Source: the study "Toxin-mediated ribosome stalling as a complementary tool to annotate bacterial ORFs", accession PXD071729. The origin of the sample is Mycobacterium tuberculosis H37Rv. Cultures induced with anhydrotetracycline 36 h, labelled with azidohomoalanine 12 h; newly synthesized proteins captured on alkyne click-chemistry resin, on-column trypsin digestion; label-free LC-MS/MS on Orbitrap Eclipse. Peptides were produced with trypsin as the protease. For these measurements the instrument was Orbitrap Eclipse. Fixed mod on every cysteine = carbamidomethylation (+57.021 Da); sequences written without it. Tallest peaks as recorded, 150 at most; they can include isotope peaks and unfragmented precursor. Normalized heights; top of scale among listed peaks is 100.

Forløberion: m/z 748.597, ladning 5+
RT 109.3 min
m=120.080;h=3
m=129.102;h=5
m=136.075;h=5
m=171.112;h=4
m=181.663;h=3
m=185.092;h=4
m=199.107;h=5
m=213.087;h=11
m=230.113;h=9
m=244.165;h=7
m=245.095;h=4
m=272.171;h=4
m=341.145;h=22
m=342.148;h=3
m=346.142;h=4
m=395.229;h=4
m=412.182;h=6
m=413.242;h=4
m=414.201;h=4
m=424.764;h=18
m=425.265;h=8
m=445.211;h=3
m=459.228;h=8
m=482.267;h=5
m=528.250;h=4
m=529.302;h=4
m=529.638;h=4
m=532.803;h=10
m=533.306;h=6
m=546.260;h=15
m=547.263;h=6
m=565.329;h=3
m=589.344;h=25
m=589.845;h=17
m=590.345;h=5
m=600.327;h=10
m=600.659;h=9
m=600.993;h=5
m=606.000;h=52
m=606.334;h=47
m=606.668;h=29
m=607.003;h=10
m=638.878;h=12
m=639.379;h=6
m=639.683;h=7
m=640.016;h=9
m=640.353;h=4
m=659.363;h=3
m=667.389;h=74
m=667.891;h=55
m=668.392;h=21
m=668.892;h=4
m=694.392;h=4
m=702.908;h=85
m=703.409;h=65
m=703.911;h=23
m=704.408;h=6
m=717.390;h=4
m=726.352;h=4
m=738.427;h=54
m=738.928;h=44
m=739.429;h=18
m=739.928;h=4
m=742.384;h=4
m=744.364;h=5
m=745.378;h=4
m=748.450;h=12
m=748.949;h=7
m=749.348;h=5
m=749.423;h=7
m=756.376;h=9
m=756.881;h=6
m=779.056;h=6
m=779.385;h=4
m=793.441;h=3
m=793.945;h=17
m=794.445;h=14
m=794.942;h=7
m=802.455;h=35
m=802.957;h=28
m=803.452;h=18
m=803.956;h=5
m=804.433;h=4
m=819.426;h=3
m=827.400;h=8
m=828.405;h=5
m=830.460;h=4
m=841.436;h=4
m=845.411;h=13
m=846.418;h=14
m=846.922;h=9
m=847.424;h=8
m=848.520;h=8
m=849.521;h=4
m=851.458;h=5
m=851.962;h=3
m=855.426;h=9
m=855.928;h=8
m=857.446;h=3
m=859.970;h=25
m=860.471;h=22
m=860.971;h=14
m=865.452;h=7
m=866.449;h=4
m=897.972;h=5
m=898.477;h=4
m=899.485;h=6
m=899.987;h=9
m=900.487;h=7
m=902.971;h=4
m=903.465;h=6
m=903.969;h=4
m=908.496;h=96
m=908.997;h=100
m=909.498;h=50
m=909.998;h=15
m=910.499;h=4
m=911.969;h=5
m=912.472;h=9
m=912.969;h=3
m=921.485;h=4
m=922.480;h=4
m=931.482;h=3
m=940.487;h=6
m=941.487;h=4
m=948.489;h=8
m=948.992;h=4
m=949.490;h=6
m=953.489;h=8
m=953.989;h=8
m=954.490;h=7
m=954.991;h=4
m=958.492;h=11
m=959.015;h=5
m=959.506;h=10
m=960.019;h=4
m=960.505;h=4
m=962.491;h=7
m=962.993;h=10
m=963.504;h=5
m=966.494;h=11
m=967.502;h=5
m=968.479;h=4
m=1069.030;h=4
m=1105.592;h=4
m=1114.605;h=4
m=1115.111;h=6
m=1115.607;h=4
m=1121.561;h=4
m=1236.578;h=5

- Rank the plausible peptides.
  TPM(+15.99)ISPTTIYDKFPTLTPDQAAGVITDAIVHRPR
Posterior probability: 0.98

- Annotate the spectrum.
  y17^2 iso1 = 909.00 | y17^2 = 908.50 | y13^2 = 702.91 | y12^2 = 667.39 | y13^2 iso1 = 703.41 | y12^2 iso1 = 667.89 | y14^2 = 738.43 | y17^3 = 606.00 | y17^2 iso2 = 909.50 | y17^3 iso1 = 606.33 | y14^2 iso1 = 738.93 | y15^2 = 802.46 | y17^3 iso2 = 606.67 | y15^2 iso1 = 802.96 | y10^2 = 589.34 | y16^2 = 859.97 | y13^2 iso2 = 703.91 | y16^2 iso1 = 860.47 | int. PDQ = 341.15 | y12^2 iso2 = 668.39 | y7^2 = 424.76 | y15^2 iso2 = 803.45 | y14^2 iso2 = 739.43 | y10^2 iso1 = 589.85 | y15-NH3^2 = 793.95 | y17^2 iso3 = 910.00 | b5 = 546.26 | b15-H2O^2 = 846.42 | y15-NH3^2 iso1 = 794.45 | y16^2 iso2 = 860.97 | b8 = 845.41 | y11^2 = 638.88 | b9 = 958.49 | int. PD = 213.09 | b17^2 iso1 = 962.99 | y9^2 = 532.80 | y17^3 iso3 = 607.00 | y18^3 iso1 = 640.02 | b13^2 = 756.38 | b15-H2O^2 iso1 = 846.92 | b15^2 = 855.43 | y17-NH3^2 = 899.99 | b16^2 iso1 = 912.47 | b17-H2O^2 = 953.49 | b8-H2O = 827.40 | y7^2 iso1 = 425.27 | b15-H2O^2 iso2 = 847.42 | b4 = 459.23 | y7 = 848.52 | b15^2 iso1 = 855.93 | b17-H2O^2 iso1 = 953.99 | y17-NH3^2 iso1 = 900.49 | b17-H2O^2 iso2 = 954.49 | b17^2 = 962.49 | y15-NH3^2 iso2 = 794.94 | y18^3 = 639.68 | int. PDQA = 412.18 | b16-H2O^2 iso1 = 903.47 | b13^2 iso1 = 756.88 | y21^2 iso1 = 1115.11 | y13^2 iso3 = 704.41 | y17-H2O^2 = 899.49 | y11^2 iso1 = 639.38 | b9-H2O = 940.49 | y9^2 iso1 = 533.31 | b5 iso1 = 547.26 | Imm-Y = 136.08 | b11 = 1236.58 | y18^2 = 959.02 | b16^2 = 911.97 | y10^2 iso2 = 590.35 | b8-H2O iso1 = 828.41 | y16-NH3^2 = 851.46 | b7 = 744.36 | y15^2 iso3 = 803.96 | b2 = 199.11 | b7-H2O = 726.35 | int. SP = 185.09 | b9-H2O iso1 = 941.49 | b16-H2O^2 = 902.97 | int. PTTI = 413.24 | b3 = 346.14 | b10 = 1121.56 | b4-CH4SO = 395.23 | b5-H2O = 528.25 | y12^2 iso3 = 668.89 | y2 = 272.17 | y14^2 iso3 = 739.93 | y18^3 iso2 = 640.35 | b16-H2O^2 iso2 = 903.97 | y21^2 iso2 = 1115.61 | int. PM(+15.99) = 245.10 | a2 = 171.11 | y21^2 = 1114.61 | b17-H2O^2 iso3 = 954.99 | y13-NH3^2 = 694.39 | y7 iso1 = 849.52 | y16-NH3^2 iso1 = 851.96 | b16^2 iso2 = 912.97 | int. PDQ iso1 = 342.15 | Imm-F = 120.08 | y4 = 565.33 | int. PM(+15.99)IS = 445.21

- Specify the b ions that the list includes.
  b2, b3, b4, b5, b7, b8, b9, b10, b11, b13, b15, b16 and b17.

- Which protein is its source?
  Uncharacterized oxidoreductase Rv1543 (Rv1543, P9WGS1), residues 242 to 275.

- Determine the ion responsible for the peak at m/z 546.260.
  That peak, m/z 546.260, is b5: the first 5 residues (TPMIS), charge 1+.

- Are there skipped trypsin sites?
  Cleavage was missed after K12, for a total of 1.